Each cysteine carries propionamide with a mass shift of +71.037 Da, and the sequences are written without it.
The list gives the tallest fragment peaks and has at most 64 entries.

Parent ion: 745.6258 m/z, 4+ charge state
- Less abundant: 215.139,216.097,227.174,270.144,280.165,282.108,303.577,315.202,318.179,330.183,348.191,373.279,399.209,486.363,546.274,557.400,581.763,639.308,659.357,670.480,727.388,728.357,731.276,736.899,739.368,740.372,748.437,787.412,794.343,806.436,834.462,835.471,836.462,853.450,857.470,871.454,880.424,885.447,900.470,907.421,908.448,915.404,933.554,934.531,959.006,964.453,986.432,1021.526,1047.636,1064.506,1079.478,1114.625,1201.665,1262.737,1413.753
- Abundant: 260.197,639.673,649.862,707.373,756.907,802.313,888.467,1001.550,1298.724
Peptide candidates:
1. IAQNDHDLGDTSTVVDPSIITQLFSHR: 99%
Modified residues: none | Calculated mass: 2978.4734 Da | Error: +0.2 ppm | Explained intensity: 47% | Measured neutral mass: 2978.474 Da
Peak assignments: y3 = 399.209, y4 = 546.274, y5 = 659.357, y5²⁺ = 330.183, y6 = 787.412, y7 = 888.467, y8 = 1001.550, y9 = 1114.625, y10 = 1201.665, y11 = 1298.724, y11²⁺ = 649.862, y12 = 1413.753, y12²⁺ = 707.373, y13²⁺ = 756.907, y14²⁺ = 806.436, y16²⁺ = 900.470, b7 = 794.343, b8 = 907.421, b9 = 964.453, b10 = 1079.478, b11-H2O²⁺ = 581.763, int. IT = 215.139, int. II = 227.174, int. LFS = 348.191

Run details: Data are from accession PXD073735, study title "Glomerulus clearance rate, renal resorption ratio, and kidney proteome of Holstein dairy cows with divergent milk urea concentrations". Taxonomy: Bos taurus. Experimental condition: strain: German Holstein; material: kidney cortex and medulla; medium: total mixed ration, 15% crude protein. Protein digestion was performed with trypsin. Recorded on Q Exactive HF.